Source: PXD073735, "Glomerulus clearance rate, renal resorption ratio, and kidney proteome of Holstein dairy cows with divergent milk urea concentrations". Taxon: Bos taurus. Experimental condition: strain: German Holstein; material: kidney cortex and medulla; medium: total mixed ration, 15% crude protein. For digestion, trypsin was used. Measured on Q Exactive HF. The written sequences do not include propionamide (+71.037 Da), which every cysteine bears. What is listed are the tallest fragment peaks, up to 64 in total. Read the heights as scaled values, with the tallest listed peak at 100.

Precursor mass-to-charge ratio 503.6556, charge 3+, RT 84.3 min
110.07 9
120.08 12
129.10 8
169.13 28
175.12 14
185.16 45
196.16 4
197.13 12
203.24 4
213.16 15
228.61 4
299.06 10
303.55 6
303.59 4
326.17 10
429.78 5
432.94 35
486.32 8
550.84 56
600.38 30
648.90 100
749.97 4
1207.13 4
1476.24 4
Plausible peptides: {"IVPVEITISLLRR": "very strong, 99%"}
Molecular formula: C69H125N19O18 | Precursor mass error: -0.0 ppm | Intensity explained: 83% | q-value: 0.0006 | Protein: UMP-CMP kinase (CMPK1, Q2KIW9) | Position in protein: 62-74 | Precursor neutral mass: 1507.945 Da | Order taken from the database: I1-V2, T7-R12
Marked peaks: 169.13 -> internal VP-CO; 175.12 -> y1; 185.16 -> a2; 197.13 -> internal VP; 213.16 -> b2; 326.17 -> internal PVE; 429.78 -> y7++; 432.94 -> y11+++; 486.32 -> y8++; 550.84 -> y9++; 600.38 -> y10++; 648.90 -> y11++